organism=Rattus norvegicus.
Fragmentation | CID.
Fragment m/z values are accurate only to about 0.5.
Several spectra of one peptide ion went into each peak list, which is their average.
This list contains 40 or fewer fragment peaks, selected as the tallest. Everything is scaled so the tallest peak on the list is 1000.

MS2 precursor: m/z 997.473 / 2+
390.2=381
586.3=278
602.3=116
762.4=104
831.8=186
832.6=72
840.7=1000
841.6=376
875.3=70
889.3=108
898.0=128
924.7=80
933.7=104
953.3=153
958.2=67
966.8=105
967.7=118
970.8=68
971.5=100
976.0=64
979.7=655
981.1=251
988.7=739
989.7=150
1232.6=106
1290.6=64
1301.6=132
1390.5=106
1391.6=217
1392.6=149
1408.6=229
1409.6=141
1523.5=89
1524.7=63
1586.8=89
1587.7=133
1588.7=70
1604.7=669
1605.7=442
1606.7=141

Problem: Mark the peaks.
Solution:
390.2 → y3
586.3 → b5
602.3 → y5
762.4 → y6
840.7 → y13²⁺
875.3 → y7
898.0 → y14²⁺
933.7 → y15²⁺
971.5 → y8-NH3
988.7 → precursor-H2O²⁺
1232.6 → b10
1391.6 → y11-NH3
1408.6 → y11
1409.6 → y11 M+1
1586.8 → b13-H2O
1587.7 → b13-NH3
1588.7 → b13-NH3 M+1
1604.7 → b13
1605.7 → b13 M+1

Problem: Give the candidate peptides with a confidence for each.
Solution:
1. KADRDQYELLC[+57.0215]PDNTR (99%)

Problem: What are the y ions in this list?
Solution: y3, y5, y6, y7, y11, y13, y14 and y15.

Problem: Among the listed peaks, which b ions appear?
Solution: b5, b10 and b13.